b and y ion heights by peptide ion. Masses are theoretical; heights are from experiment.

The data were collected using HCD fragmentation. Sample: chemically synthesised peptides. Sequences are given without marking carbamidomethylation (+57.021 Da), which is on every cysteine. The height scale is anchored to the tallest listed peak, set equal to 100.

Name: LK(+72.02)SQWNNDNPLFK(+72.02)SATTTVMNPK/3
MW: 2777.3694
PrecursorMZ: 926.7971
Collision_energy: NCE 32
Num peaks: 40
147.113 37 y1
201.123 10 b3++
244.166 100 y2
245.128 2 y4++
314.207 52 b2
345.186 9 y6++
358.208 59 y3
401.239 51 b3
415.214 10 b6++
489.249 32 y4
525.268 20 y10++
529.298 6 b4
529.749 6 b8++
586.770 6 b9++
588.317 23 y5
625.326 12 y11++
635.297 14 b10++
689.365 39 y6
691.839 6 b11++
698.861 3 y12++
755.403 2 y13++
790.413 40 y7
829.420 16 b6
860.951 9 y15++
891.460 77 y8
908.947 8 b14++
943.463 2 b7
962.498 57 y9
1032.507 4 y18++
1049.530 96 y10
1058.490 6 b8
1125.547 7 y19++
1172.533 37 b9
1211.091 8 b20++
1249.646 42 y11
1382.670 7 b11
1396.714 19 y12
1529.738 7 b12
1606.851 5 y14
1720.894 3 y15

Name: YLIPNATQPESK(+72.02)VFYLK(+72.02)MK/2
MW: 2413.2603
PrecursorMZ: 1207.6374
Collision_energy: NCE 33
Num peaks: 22
147.113 8 y1
277.155 66 b2
278.153 17 y2
390.239 4 b3
478.269 37 y3
591.353 26 y4
754.417 23 y5
757.398 10 b13++
757.402 10 y11++
901.478 47 b8
901.485 47 y6
1000.554 22 y7
1013.022 9 y16++
1069.564 4 y17++
1200.670 8 y8
1287.702 11 y9
1416.744 5 y10
1513.790 100 b13
1513.797 100 y11
1641.856 7 y12
1742.903 9 y13
1813.940 4 y14

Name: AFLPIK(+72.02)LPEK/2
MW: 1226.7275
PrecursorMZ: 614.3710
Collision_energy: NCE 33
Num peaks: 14
147.113 13 y1
219.113 79 b2
276.155 3 y2
332.197 4 b3
373.208 37 y3
400.250 2 y6++
429.250 2 b4
448.776 70 y7++
486.292 17 y4
505.318 4 y8++
686.408 26 y5
799.492 17 y6
896.545 100 y7
1009.629 8 y8

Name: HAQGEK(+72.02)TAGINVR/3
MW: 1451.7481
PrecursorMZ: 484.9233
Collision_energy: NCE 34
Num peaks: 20
175.119 15 y1
209.103 29 b2
251.161 1 y4++
274.187 5 y2
337.162 10 b3
362.175 4 b6++
388.230 21 y3
394.183 8 b4
412.698 6 b7++
448.217 2 b8++
476.728 1 b9++
501.314 14 y4
523.226 30 b5
558.336 100 y5
629.373 63 y6
723.342 16 b6
730.421 47 y7
824.390 4 b7
930.537 3 y8
952.448 2 b9

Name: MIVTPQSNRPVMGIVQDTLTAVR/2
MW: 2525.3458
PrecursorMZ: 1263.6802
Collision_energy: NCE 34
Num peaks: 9
175.119 86 y1
245.132 42 b2
344.200 21 b3
445.248 13 b4
660.404 100 y6
1027.535 11 b9
1172.663 13 y11
1499.825 11 y14
1866.956 21 b17

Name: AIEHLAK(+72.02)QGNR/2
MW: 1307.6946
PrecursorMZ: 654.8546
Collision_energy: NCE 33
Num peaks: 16
175.119 10 y1
185.128 20 b2
346.183 11 y3
451.230 30 b4
474.242 17 y4
498.273 46 y8++
562.794 12 y9++
564.314 20 b5
619.336 8 y10++
635.351 11 b6
674.358 26 y5
745.395 100 y6
835.467 9 b7
858.479 72 y7
995.538 35 y8
1124.581 27 y9

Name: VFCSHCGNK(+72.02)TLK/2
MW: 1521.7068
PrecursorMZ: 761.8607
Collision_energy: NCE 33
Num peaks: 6
147.113 96 y1
247.144 100 b2
260.197 39 y2
361.245 53 y3
561.361 25 y4
732.425 99 y6